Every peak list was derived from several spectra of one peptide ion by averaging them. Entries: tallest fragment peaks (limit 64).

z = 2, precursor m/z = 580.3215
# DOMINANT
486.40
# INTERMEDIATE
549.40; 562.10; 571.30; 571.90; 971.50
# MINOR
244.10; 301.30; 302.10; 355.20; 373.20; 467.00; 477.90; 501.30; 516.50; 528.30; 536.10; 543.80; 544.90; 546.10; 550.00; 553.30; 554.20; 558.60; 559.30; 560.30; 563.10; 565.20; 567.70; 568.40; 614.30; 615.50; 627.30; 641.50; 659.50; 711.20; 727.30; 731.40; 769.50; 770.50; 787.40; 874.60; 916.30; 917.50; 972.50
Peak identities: 486.40 y8^2+, 571.30 p-18^2+, 971.50 y8, 614.30 y5, 501.30 y4, 787.40 b7, 916.30 b8, 972.50 y8 isotope, 373.20 y3, 727.30 y6
First choice: TSPFLLQEPK, confident
Elemental formula: C54H86N12O16
Share of listed intensity explained: 66%
Bonds covered: 6 of 9
Protein match: SWI/SNF and RSC complexes subunit ssr4 (ssr4, Q9P7Y0)
Organism: Schizosaccharomyces pombe

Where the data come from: This one is from Schizosaccharomyces pombe. Fragmentation mode: CID. Low-resolution MS/MS; allow 0.5 m/z on fragment masses.